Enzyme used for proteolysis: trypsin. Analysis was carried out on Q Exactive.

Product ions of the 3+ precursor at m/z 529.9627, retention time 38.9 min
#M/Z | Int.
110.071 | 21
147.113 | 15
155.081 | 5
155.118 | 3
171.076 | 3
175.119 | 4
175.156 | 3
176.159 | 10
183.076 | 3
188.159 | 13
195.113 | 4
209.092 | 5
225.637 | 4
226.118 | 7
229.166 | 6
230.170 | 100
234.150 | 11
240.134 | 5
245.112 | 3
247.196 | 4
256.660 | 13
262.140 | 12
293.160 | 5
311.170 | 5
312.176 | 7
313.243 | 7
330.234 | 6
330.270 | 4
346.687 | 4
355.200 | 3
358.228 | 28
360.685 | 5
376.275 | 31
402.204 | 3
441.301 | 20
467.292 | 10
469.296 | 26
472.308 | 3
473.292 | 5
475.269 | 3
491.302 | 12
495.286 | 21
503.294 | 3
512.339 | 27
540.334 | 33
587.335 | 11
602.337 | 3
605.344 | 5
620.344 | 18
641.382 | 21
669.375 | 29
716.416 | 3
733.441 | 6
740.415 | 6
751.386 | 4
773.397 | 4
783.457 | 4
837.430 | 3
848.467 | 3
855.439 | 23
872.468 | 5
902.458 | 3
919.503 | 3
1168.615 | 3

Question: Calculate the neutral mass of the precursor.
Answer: Subtract 1.00728 from the m/z and multiply the result by 3: 1586.866 Da.

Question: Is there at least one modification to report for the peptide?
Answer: Yes, specifically a TMT 6/10/11-plex tag on the N-terminus, deamidation on Q7 and a TMT 6/10/11-plex tag on K9.

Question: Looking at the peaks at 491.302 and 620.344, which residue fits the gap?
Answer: The two peaks differ by 129.042; this matches glutamine (Q) with deamidation, residue mass 129.043.

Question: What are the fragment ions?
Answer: 376.275 = y1 +K[+229.1629] | 491.302 = y2 +D | 620.344 = y3 +Q[+0.9840] | 733.441 = y4 +L | 919.503 = y6 +EG | 669.375 = b3 +[+229.1629]-LYY | 855.439 = b5 +EG | 473.292 = y2-18 | 602.337 = y3-18 | 716.416 = y4-17 | 902.458 = y6-17 | 837.430 = b5-18 | 641.382 = a3 | 230.170 = cleaved tag

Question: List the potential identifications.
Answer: [+229.1629]-LYYEGLQ[+0.9840]DK[+229.1629]
Match probability: 0.98

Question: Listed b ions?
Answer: b3 and b5.

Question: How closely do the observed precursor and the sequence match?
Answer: Since the calculated m/z is 529.9605, the error works out to +4.1 ppm.